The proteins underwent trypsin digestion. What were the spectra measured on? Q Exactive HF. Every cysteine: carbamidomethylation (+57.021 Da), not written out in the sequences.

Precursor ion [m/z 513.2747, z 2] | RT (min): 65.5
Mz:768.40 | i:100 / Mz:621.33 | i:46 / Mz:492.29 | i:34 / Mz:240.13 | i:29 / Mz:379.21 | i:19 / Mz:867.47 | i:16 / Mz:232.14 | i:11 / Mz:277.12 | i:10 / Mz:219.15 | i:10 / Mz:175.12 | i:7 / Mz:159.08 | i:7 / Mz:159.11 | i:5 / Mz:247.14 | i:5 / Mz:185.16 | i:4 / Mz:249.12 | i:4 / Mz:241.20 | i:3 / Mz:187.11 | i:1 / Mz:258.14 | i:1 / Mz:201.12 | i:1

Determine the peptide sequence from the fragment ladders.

Precursor m/z = 513.2747, charge = 2+, neutral mass = 1024.535 Da.

Start at 19.018 (water plus a proton) and follow the y series from the C-terminus:
y1 175.12: +156.10 = R
y2 232.14: +57.02 = G
y3 379.21: +147.07 = F
y4 492.29: +113.08 = L/I
y5 621.33: +129.04 = E
y6 768.40: +147.07 = F
y7 867.47: +99.07 = V
Remaining mass between the last y ion and MH+: 158.07 = maybe A + S, or G + T; order not shown

From a start of one proton (1.007), the b ions read from the N-terminal end:
b2 159.08: +158.07 = maybe A + S, or G + T; order not shown
b3 258.14: +99.06 = V

Partial sequence: <gap 158.07>VFELFGR. L = Leu or Ile.

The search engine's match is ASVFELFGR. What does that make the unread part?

158.07: AS, 158.069 by calculation
Its calculated mass is 1024.534 Da, and the precursor gives 1024.535.

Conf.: high
Identified fragments:
ion	m/z
y1	175.12
y2	232.14
y3	379.21
y4	492.29
y5	621.33
y6	768.40
y7	867.47
b2	159.08
b3	258.14
b3-H2O	240.13
int(SV-CO)	159.11
int(SV)	187.11
int(VF-CO)	219.15
int(VF)	247.14
int(FE-CO)	249.12
int(FE)	277.12